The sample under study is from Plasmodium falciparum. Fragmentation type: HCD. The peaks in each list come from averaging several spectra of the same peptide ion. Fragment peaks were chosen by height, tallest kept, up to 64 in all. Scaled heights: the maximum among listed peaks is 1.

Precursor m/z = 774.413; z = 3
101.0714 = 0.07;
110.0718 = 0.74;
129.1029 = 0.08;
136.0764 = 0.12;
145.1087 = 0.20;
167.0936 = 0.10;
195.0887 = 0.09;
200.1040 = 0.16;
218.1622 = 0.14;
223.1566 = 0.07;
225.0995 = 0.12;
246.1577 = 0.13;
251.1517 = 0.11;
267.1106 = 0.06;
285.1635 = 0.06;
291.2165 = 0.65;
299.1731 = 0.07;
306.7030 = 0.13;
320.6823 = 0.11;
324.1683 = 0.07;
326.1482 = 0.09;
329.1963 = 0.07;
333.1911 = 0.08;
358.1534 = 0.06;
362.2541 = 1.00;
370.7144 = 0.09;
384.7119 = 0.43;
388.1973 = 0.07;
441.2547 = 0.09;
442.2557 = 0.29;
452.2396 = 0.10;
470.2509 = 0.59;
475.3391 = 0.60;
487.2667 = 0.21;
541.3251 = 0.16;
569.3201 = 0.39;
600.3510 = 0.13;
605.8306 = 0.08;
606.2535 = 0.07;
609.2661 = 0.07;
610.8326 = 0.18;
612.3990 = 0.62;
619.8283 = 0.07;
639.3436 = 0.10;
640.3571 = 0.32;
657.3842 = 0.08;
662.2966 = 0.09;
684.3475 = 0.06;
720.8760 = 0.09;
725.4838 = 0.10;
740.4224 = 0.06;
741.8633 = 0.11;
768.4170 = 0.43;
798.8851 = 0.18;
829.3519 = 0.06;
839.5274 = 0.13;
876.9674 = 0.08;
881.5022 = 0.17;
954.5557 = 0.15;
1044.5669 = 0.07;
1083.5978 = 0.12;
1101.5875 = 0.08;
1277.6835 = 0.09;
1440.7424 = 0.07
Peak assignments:
y1 +K[+144.1021]: 291.2165
y2 +A: 362.2541
y3 +L: 475.3391
y4 +H: 612.3990
y4++: 306.7030
y5 +I: 725.4838
y6 +N: 839.5274
y7 +D: 954.5557
y8 +E: 1083.5978
y9++ +H: 610.8326
y10 +G: 1277.6835
y10++: 639.3436
y11 +Y: 1440.7424
y11++: 720.8760
y14++ +AQI: 876.9674
b1 +[+144.1021]-T: 246.1577
b2 +S: 333.1911
b3 +H: 470.2509
b4 +V: 569.3201
b4++: 285.1635
b5 +A: 640.3571
b5++: 320.6823
b6 +Q: 768.4170
b6++: 384.7119
b7 +I: 881.5022
b7++: 441.2547
b8 +Y: 1044.5669
b9 +G: 1101.5875
b10++ +H: 619.8283
b11++ +E: 684.3475
b12++ +D: 741.8633
b13++ +N: 798.8851
b3-H2O: 452.2396
a1: 218.1622
a3: 442.2557
a4: 541.3251
a6: 740.4224
int. GH-CO: 167.0936
int. GH: 195.0887
int. AQ: 200.1040
int. IH-CO: 223.1566
int. SH: 225.0995
int. IH: 251.1517
int. HE: 267.1106
int. VAQ: 299.1731
int. SHV: 324.1683
int. YGH: 358.1534
Q immonium: 101.0714
H immonium: 110.0718
Y immonium: 136.0764
whole tag: 145.1087
Proposed sequence: [+144.1021]-TSHVAQIYGHEDNIHLAK[+144.1021] 99%
Chemical formula: C97[13C]6H161N29[15N]2O30; Calculated monoisotopic mass: 2320.2168 Da; Explained intensity: 90%; Bond coverage: 17 of 17